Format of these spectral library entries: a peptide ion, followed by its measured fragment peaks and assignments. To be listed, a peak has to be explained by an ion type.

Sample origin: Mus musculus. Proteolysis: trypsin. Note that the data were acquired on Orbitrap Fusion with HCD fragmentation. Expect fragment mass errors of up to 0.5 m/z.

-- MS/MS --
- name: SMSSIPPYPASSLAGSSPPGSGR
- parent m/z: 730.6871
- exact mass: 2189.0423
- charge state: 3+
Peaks
[136.05] 10 "imm(Y)"
[175.15] 5 "y1"
[191.10] 8 "a2"
[219.13] 10 "b2"
[285.70] 14 "y6++"
[288.18] 5 "b3-H2O"
[375.16] 13 "b4-H2O"
[393.25] 5 "b4"
[473.24] 8 "y5"
[478.28] 8 "a5"
[488.27] 9 "b5-H2O"
[570.33] 25 "y6"
[657.37] 7 "y7"
[664.46] 7 "y15++"
[744.38] 7 "y8"
[801.40] 21 "y9"
[834.16] 11 "y18-H2O++"
[843.19] 100 "y18++"
[872.50] 15 "y10"
[1327.69] 6 "y15"
[1328.71] 4 "y15 iso1"
Assignment confidence: very strong